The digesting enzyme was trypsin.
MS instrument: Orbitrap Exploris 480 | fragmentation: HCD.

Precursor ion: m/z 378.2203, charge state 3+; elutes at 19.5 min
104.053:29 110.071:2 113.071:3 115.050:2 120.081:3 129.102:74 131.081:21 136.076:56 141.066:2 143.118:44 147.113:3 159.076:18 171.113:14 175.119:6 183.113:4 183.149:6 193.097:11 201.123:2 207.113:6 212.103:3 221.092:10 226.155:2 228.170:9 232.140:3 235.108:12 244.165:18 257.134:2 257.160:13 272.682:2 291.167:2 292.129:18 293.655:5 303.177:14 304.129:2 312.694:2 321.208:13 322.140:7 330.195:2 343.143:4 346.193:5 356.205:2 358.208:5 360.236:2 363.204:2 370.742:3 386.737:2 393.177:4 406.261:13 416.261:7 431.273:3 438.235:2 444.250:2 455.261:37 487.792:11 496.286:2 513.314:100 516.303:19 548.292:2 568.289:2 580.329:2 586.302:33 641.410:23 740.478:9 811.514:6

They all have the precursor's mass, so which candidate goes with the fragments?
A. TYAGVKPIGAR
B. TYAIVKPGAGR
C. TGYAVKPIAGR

C, TGYAVKPIAGR. Matched b and y ions: 12 for A, 4 for B and 17 for C.

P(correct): 0.99
Ions assigned: 131.081 is a(2), 136.076 is imm(Y), 141.066 is b(2)-H2O, 143.118 is int AV-CO, 159.076 is b(2), 171.113 is int AV, 175.119 is y(1), 193.097 is int GY-CO, 207.113 is int YA-CO, 221.092 is int GY, 226.155 is int KP, 228.170 is int VK, 232.140 is y(2), 235.108 is int YA, 257.160 is y(5)(2+), 292.129 is int GYA, 303.177 is y(3), 304.129 is b(3)-H2O, 312.694 is y(6)-NH3(2+), 321.208 is y(6)(2+), 322.140 is b(3), 370.742 is y(7)(2+), 393.177 is b(4), 406.261 is y(8)(2+), 416.261 is y(4), 487.792 is y(9)(2+), 496.286 is y(5)-NH3, 513.314 is y(5), 516.303 is y(10)(2+), 641.410 is y(6), 740.478 is y(7), 811.514 is y(8)